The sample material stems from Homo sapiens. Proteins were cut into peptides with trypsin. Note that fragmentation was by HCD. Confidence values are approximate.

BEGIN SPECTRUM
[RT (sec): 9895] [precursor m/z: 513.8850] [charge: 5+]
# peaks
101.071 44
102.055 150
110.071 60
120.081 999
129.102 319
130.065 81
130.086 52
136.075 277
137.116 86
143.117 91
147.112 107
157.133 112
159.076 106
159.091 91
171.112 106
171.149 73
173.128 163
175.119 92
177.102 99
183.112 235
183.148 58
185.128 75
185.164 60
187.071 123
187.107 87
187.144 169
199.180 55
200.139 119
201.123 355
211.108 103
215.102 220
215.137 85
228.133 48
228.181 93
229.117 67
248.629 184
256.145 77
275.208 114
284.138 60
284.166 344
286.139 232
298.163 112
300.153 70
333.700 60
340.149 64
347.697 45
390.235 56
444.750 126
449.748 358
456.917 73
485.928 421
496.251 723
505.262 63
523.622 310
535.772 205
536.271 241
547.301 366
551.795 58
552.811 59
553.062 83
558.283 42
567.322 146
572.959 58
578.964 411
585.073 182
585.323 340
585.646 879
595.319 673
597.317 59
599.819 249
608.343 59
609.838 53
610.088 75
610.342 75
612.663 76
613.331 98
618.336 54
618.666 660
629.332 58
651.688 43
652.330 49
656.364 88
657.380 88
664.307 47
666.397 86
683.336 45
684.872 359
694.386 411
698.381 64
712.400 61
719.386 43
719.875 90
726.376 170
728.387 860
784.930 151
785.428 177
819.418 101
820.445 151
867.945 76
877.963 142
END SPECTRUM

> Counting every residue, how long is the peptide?
A total of 23 residues.

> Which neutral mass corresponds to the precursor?
First m/z − 1.00728, then × 5: 2564.389 Da.

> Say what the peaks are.
175.119 y1 +R; 449.748 y7^2+; 535.772 y9^2+ +GD; 599.819 y10^2+ +K; 656.364 y11^2+ +L; 684.872 y12^2+ +G; 456.917 y12^3+; 728.387 y13^2+ +S; 485.928 y13^3+; 784.930 y14^2+ +L; 523.622 y14^3+; 820.445 y15^2+ +A; 547.301 y15^3+; 877.963 y16^2+ +D; 585.646 y16^3+; 618.666 y17^3+ +V; 651.688 y18^3+ +V; 229.117 b2 +EV; 613.331 b5 +ERV; 712.400 b6 +V; 719.386 y13-H2O^2+; 719.875 y13-NH3^2+; 211.108 b2-H2O; 340.149 b3-H2O; 496.251 b4-H2O; 248.629 b4-H2O^2+; 595.319 b5-H2O; 298.163 b5-H2O^2+; 694.386 b6-H2O; 347.697 b6-H2O^2+; 102.055 a1; 201.123 a2; 143.117 int. GL-CO; 157.133 int. AL-CO; 159.076 int. DA-CO; 171.112 int. GL; 185.128 int. AL; 187.071 int. DA; 187.107 int. VD-CO; 215.102 int. VD; 286.139 int. VDA; 300.153 int. DAL; 136.075 Imm-Y; 536.271 y9^2+ 13C; 785.428 y14^2+ 13C

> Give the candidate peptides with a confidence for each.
{"EVERVVVDALSGLKGDLAGRYYR": "99%"}

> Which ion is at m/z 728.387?
m/z 728.387 represents y13^2+, namely the last 13 residues (SGLKGDLAGRYYR), charge 2+.